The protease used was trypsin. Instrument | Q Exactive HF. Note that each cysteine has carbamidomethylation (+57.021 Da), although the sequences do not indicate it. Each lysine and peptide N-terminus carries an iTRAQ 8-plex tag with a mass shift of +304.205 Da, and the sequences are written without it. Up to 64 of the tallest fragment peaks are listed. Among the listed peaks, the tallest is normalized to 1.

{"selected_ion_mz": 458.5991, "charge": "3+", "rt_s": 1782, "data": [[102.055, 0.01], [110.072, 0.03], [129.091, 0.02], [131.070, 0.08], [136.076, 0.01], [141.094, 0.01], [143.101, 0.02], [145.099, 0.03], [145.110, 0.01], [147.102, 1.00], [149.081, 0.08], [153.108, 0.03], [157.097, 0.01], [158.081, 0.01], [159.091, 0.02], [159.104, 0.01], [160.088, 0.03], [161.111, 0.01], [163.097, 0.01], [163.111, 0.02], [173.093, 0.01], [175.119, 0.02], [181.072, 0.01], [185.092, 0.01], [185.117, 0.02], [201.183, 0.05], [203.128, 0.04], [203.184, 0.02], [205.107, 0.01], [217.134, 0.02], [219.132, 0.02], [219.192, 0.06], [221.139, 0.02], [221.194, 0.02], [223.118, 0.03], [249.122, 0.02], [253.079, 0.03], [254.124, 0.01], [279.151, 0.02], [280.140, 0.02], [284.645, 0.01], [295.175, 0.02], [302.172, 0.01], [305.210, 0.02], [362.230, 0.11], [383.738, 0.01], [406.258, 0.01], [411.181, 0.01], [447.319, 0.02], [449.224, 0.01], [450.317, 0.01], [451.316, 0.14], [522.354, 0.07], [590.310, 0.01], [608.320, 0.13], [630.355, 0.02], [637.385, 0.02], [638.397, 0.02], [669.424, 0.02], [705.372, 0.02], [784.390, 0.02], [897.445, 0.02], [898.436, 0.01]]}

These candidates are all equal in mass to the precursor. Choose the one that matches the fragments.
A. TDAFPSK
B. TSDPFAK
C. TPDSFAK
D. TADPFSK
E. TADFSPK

Candidate B. b and y ions matched: 2 for A, 7 for B, 5 for C, 2 for D and 2 for E.

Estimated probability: 99%
Peak identities: tag ion at 305.210; y4++ at 383.738; b1 at 406.258; y1 at 451.316; y2 at 522.354; b3-H2O at 590.310; b3 at 608.320; y3 at 669.424; b4 at 705.372